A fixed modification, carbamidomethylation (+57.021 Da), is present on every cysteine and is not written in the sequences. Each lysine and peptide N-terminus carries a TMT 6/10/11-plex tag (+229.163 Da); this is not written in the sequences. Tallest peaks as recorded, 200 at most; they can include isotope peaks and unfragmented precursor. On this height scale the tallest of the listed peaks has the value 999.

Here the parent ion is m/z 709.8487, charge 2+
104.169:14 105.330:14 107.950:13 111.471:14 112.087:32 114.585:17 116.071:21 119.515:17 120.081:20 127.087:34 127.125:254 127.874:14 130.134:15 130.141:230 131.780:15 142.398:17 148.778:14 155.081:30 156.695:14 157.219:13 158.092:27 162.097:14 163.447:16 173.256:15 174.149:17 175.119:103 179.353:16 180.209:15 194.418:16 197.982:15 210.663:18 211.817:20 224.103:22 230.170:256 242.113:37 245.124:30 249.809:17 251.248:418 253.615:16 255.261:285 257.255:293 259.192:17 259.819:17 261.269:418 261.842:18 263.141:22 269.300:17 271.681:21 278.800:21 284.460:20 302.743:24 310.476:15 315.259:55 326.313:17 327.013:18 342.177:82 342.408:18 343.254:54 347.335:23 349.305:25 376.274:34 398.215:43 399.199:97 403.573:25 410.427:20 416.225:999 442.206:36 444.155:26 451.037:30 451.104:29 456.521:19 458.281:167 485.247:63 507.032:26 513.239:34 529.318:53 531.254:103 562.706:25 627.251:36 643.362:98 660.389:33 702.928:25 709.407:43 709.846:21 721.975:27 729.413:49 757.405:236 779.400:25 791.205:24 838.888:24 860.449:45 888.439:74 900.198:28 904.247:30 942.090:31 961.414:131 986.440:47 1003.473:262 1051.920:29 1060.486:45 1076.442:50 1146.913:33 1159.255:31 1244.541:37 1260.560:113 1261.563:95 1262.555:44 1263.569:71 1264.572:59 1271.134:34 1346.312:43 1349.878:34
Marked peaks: 175.119 y1 +R | 416.225 y4 +GPS | 531.254 y5 +N[+0.9840] | 961.414 y9 | 1076.442 y10 +D | 343.254 b1 +L | 458.281 b2 +D | 529.318 b3 +A | 643.362 b4 +N | 757.405 b5 +N | 888.439 b6 +M | 1003.473 b7 +N[+0.9840] | 1060.486 b8 +G | 158.092 y1-NH3 | 245.124 y2-NH3 | 342.177 y3-NH3 | 398.215 y4-H2O | 399.199 y4-NH3 | 513.239 y5-H2O | 986.440 b7-NH3 | 315.259 a1 | 729.413 a5 | 860.449 a6 | 709.846 precursor^2 | 127.087 internal GP-CO | 155.081 internal GP | 224.103 internal GPS-H2O | 242.113 internal GPS | 112.087 R-NH3 immonium | 230.170 whole tag | 127.125 tag reporter | 130.134 tag reporter | 130.141 tag reporter
ID: LDANNMN[+0.9840]GPSR, 0.99
Chemical formula: C54[13C]4H96N17[15N]O21S | Calculated mass: 1417.6823 Da | Share of listed intensity explained: 53% | Backbone bonds with an ion: 9 of 10 | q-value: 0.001 | Source protein: Polypyrimidine tract-binding protein 1 (MGAL_10B090586, A0A8B6BKT4) | Protein positions: 70-80 | Protein's organism: Mytilus galloprovincialis | Precursor neutral mass: 1417.683 Da | Residues the ladder does not order: P9-S10

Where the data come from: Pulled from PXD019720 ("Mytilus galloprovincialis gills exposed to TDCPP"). The sample under study is from Mytilus galloprovincialis. The sample: run type: fraction series; material: gills; mixed conditions: control, solvent control (acetone) and TDCPP 10 µg/L at 7 and 28 days; extract: high pH reversed-phase peptide fraction; fraction: fraction 2. Digestion enzyme: trypsin. Data were collected on LTQ Orbitrap Elite.